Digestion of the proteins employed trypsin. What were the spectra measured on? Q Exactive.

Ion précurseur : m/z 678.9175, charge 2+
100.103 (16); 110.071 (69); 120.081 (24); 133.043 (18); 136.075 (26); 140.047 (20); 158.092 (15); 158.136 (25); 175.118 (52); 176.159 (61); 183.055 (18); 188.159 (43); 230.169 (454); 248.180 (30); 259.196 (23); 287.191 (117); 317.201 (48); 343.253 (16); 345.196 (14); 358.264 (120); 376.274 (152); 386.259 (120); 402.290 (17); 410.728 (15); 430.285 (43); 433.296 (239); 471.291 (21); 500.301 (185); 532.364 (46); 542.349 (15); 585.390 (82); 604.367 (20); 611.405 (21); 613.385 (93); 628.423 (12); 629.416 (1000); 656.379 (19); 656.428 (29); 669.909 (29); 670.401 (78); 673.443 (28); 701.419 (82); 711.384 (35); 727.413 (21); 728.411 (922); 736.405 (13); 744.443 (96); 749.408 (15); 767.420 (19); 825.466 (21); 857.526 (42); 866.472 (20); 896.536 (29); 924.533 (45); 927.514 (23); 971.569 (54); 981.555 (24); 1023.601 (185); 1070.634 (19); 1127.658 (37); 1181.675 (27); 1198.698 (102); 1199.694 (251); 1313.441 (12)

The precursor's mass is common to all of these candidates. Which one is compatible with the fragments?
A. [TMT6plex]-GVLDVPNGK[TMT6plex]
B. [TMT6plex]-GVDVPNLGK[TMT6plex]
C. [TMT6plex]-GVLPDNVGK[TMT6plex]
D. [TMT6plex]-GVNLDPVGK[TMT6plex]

It's D: [TMT6plex]-GVNLDPVGK[TMT6plex]. Matched ions (b and y): 8 for A, 8 for B, 10 for C and 16 for D.

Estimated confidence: secure, 99%
Peak identities: 230.169 -> intact tag, 259.196 -> a1, 287.191 -> b1, 358.264 -> a2, 376.274 -> y1, 386.259 -> b2, 433.296 -> y2, 500.301 -> b3, 532.364 -> y3, 585.390 -> a4, 611.405 -> y4-H2O, 613.385 -> b4, 629.416 -> y4, 669.909 -> p-H2O(2+), 670.401 -> p-NH3(2+), 711.384 -> b5-NH3, 727.413 -> y5-NH3, 728.411 -> b5, 744.443 -> y5, 825.466 -> b6, 857.526 -> y6, 896.536 -> a7, 924.533 -> b7, 971.569 -> y7, 981.555 -> b8, 1070.634 -> y8